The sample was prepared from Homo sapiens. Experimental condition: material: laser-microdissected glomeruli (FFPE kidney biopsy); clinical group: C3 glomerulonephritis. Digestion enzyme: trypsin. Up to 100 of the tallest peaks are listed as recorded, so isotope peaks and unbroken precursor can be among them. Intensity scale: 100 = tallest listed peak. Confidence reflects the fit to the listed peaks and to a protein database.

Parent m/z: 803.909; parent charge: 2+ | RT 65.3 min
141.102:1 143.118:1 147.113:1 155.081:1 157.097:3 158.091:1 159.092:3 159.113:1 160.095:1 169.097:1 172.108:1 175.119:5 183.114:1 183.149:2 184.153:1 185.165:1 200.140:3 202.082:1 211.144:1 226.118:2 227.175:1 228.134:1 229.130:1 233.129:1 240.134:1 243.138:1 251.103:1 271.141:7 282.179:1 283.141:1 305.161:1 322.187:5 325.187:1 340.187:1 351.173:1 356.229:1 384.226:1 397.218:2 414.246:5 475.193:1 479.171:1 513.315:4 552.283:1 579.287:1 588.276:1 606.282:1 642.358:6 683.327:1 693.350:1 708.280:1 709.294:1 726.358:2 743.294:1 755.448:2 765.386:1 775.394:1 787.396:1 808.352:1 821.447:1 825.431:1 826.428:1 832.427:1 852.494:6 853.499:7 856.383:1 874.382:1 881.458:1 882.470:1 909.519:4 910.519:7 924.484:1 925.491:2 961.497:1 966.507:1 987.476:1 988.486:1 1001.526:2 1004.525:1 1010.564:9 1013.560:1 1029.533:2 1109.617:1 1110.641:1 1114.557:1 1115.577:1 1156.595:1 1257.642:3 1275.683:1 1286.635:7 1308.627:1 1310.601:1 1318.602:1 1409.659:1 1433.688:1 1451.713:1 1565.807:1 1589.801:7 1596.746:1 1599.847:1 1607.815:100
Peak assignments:
mz,ion
175.119,y(1)
322.187,y(2)
579.287,y(4)
726.358,y(5)
825.431,y(6)
924.484,y(7)
683.327,b(6)
881.458,b(8)
1156.595,b(10)
158.091,y(1)-NH3
305.161,y(2)-NH3
Rank 1: (-17.03)-QGFPNRVVFQEFR (fairly high)
Modifications: cyclisation to pyroglutamate on the N-terminus
Molecular formula: C75H107N21O19
Theoretical neutral mass: 1605.8052 Da
Matched intensity: 7%
Cleavages seen: 7 of 12
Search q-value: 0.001
Taxon: Homo sapiens
Residues the ladder does not order: Q1-R6
Further peaks fit a co-eluting peptide: GVNIGGAGSYIYEKPLAEGPQVTGPIEVPAAR (4+, m/z 803.43): b(2) 157.097, b(3) 271.141, b(4) 384.226, y(4) 414.246, y(5) 513.315, y(6) 642.358, y(7) 755.448, y(8) 852.494, y(9) 909.519, y(10) 1010.564